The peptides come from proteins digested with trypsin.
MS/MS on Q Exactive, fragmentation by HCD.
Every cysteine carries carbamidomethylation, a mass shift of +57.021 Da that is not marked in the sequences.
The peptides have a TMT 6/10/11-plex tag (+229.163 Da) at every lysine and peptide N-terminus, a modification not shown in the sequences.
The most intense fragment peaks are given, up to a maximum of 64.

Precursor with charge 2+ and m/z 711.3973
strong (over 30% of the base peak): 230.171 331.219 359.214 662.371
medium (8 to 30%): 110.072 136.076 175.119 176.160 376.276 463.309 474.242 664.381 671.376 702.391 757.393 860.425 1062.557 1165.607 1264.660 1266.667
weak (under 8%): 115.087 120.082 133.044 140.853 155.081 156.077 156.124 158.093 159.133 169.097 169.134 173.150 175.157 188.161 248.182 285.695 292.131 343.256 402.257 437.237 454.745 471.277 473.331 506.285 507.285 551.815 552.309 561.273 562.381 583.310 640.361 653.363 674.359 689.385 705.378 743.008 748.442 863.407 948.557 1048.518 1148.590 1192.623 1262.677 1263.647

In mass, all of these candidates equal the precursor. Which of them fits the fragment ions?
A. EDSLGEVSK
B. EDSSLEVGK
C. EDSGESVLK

A, that is, EDSLGEVSK. The number of matched b and y ions is 10 for A, 5 for B and 5 for C.

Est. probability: 99%
Labelled peaks:
- 376.28: y1+
- 463.31: y2+
- 562.38: y3+
- 748.44: y5+
- 948.56: y7+
- 359.21: b1+
- 474.24: b2+
- 561.27: b3+
- 674.36: b4+
- 860.43: b6+
- 331.22: a1+
- 702.39: prec-H2O++
- 230.17: tag ion